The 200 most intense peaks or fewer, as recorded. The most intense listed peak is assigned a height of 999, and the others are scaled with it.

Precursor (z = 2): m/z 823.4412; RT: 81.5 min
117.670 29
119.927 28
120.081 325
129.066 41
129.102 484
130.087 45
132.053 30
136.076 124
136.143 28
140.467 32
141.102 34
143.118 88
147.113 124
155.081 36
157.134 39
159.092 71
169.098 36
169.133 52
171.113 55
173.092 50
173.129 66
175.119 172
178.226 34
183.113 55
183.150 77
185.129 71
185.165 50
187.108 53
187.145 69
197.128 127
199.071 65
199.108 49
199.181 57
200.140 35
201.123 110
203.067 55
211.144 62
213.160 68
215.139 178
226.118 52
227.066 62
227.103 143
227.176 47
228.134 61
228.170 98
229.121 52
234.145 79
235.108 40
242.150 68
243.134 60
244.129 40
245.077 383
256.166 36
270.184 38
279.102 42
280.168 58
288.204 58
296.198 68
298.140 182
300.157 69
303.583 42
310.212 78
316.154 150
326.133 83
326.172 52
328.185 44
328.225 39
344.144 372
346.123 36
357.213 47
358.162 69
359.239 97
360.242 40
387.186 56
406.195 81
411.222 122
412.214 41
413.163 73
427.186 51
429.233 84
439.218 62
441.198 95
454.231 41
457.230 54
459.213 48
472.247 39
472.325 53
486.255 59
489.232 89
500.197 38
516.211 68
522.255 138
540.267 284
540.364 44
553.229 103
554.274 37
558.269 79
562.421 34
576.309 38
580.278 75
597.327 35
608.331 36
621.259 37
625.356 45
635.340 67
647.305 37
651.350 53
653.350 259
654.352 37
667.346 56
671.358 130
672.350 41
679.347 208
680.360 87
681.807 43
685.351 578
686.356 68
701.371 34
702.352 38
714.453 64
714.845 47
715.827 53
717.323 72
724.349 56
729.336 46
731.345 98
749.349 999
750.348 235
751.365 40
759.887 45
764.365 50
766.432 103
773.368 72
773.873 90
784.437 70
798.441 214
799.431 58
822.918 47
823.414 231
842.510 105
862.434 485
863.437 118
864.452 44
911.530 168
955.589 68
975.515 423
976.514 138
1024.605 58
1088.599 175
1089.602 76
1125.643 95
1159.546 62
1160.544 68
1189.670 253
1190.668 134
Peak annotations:
147.113 → y1 +K
234.145 → y2 +S
406.195 → y4 +GD
553.229 → y5 +M[Oxidation]
749.349 → y7 +PV
862.434 → y8 +L
975.515 → y9 +L
1088.599 → y10 +L
245.077 → b2 +ED
344.144 → b3 +V
457.230 → b4 +L
558.269 → b5 +T
671.358 → b6 +L
784.437 → b7 +L
129.102 → y1-H2O
130.087 → y1-NH3
489.232 → y5-CH4SO
685.351 → y7-CH4SO
731.345 → y7-H2O
1024.605 → y10-CH4SO
1125.643 → y11-CH4SO
227.066 → b2-H2O
326.133 → b3-H2O
439.218 → b4-H2O
540.267 → b5-H2O
653.350 → b6-H2O
766.432 → b7-H2O
316.154 → a3
429.233 → a4
169.133 → int PV-CO
183.150 → int LP-CO
185.165 → int VL-CO
187.145 → int LT-CO
197.128 → int PV
199.181 → int LL-CO
203.067 → int DS
211.144 → int LP
213.160 → int VL
215.139 → int LT
227.176 → int LL
310.212 → int LPV
328.185 → int DVL
328.225 → int LTL
516.211 → int PVM[Oxidation]GD
654.352 → b6-H2O isotope
686.356 → y7-CH4SO isotope
750.348 → y7 isotope
863.437 → y8 isotope
976.514 → y9 isotope
1089.602 → y10 isotope
ID: EDVLTLLLPVM[Oxidation]GDSK
Reliability: 0.99
Mass error: +2.1 ppm
Protein match: 26S proteasome non-ATPase regulatory subunit 2 (PSMD2, P56701)
Position in protein: 495-509
Organism: Bos taurus
Precursor neutral mass: 1644.868 Da
Residues whose order the peaks leave open: E1-D2, P9-V10, G12-D13

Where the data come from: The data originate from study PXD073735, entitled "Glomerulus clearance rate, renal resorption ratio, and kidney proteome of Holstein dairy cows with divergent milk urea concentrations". Derived from Bos taurus. Conditions of this sample: strain: German Holstein; material: kidney cortex and medulla; medium: total mixed ration, 15% crude protein. The proteins were cleaved with trypsin. Measurements were performed with Q Exactive HF as the instrument.